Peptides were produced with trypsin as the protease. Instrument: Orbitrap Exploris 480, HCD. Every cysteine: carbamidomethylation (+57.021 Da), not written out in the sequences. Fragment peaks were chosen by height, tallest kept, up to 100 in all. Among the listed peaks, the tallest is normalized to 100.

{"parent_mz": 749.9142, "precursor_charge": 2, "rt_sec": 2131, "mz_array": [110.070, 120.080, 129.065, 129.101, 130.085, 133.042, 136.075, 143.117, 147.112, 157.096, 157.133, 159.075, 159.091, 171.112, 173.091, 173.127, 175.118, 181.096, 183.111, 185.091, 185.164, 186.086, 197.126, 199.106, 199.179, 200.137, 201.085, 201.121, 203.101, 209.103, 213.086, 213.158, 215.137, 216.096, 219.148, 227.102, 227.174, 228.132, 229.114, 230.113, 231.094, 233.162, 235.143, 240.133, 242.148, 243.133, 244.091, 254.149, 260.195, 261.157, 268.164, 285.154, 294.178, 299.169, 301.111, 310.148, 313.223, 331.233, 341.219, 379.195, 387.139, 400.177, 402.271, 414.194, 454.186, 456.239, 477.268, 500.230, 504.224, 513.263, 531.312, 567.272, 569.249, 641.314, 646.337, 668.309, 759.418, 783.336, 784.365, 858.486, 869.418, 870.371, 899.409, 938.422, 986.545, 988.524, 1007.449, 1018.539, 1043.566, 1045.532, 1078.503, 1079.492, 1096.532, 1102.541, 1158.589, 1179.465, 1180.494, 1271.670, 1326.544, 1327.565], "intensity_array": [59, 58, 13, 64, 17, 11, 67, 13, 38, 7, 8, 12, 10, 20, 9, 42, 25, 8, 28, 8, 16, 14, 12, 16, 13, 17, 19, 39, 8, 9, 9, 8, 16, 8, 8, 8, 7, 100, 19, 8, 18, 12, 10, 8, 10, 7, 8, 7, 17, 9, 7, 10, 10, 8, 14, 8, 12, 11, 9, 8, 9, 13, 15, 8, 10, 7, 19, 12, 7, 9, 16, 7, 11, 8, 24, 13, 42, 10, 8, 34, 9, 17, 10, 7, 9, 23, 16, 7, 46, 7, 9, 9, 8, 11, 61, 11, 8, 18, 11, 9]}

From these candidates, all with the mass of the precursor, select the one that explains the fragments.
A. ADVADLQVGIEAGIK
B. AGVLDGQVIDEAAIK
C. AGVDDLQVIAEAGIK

Choice B (AGVLDGQVIDEAAIK). The number of matched b and y ions is 2 for A, 17 for B and 5 for C.

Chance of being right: 0.90
Annotated peaks:
- 228.132: b3
- 129.101: y1-H2O
- 1158.589: y11
- 1043.566: y10
- 759.418: y7
- 147.112: y1
- 858.486: y8
- 646.337: y6
- 1271.670: y12
- 200.137: a3
- 130.085: y1-NH3
- 260.195: y2
- 531.312: y5
- 402.271: y4
- 301.111: int. DGQ
- 400.177: int. DGQV
- 129.065: b2
- 313.223: y3-H2O
- 331.233: y3
- 285.154: int. GQV
- 341.219: b4
- 986.545: y9
- 513.263: b6
- 414.194: int. LDGQ
- 456.239: b5